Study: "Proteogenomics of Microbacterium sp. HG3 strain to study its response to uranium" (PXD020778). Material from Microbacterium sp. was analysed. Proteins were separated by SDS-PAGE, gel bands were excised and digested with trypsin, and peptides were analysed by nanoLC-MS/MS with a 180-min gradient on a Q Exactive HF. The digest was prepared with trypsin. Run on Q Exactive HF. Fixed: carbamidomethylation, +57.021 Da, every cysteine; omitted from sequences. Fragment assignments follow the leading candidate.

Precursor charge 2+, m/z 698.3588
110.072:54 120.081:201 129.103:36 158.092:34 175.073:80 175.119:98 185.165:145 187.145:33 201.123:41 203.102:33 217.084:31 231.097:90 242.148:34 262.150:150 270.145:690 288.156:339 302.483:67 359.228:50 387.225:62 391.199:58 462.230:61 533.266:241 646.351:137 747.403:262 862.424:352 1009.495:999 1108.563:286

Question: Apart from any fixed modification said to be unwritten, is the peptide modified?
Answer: Modifications to report: none.

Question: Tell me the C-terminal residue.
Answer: Arginine (R)

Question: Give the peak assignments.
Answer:
| m/z | ion |
|---|---|
| 120.081 | Imm-F |
| 158.092 | y1-NH3 |
| 175.073 | b2 |
| 175.119 | y1 |
| 201.123 | SL internal |
| 217.084 | DT internal |
| 262.150 | y2 |
| 270.145 | b3-H2O |
| 288.156 | b3 |
| 359.228 | a4 |
| 387.225 | b4 |
| 391.199 | y3 |
| 462.230 | y4 |
| 533.266 | y5 |
| 646.351 | y6 |
| 747.403 | y7 |
| 862.424 | y8 |
| 1009.495 | y9 |
| 1108.563 | y10 |

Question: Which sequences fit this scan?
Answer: SSLVFDTIAAESR
Confidence: 99%

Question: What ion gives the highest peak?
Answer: The ion y9 gives the peak at m/z 1009.495; it corresponds to the last 9 residues (FDTIAAESR), charge 1+.

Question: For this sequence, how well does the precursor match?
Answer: By calculation the m/z is 698.3594, which means an error of -0.8 ppm.

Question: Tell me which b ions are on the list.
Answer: b2, b3 and b4.